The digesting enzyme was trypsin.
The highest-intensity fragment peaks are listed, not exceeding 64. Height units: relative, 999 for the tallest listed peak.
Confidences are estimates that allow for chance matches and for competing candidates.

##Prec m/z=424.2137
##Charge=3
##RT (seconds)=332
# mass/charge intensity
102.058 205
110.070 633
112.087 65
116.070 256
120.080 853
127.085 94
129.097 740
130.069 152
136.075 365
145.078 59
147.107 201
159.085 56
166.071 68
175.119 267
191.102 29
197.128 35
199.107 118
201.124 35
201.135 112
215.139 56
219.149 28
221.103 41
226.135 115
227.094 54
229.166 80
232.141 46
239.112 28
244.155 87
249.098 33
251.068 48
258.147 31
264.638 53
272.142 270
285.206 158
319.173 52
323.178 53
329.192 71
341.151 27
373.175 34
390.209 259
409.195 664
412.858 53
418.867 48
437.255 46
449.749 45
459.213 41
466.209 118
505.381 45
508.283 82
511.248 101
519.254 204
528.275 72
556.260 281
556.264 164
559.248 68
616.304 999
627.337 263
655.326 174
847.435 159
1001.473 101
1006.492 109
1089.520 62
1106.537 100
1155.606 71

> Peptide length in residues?
11 residues long.

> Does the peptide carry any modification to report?
Yes, this peptide carries deamidation on N2.

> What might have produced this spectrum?
1) RN[+0.9840]HFVPEAGSR 0.98

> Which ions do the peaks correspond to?
110.07 immonium H
112.09 immonium R-NH3
120.08 immonium F
175.12 y1
197.13 VP internal
319.17 y3
390.21 y4
409.20 b3
519.25 y5
556.26 b4
616.30 y6
627.34 a5
655.33 b5

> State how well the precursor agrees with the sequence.
Theoretical m/z = 424.2144, thus error = -1.7 ppm.

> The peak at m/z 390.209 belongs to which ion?
Ion: y4. m/z: 390.209. Corresponds to the last 4 residues (AGSR), charge 1+.

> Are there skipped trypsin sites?
1, after R1.

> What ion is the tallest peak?
The annotation at m/z 616.304 is y6, which stands for the last 6 residues (PEAGSR), charge 1+.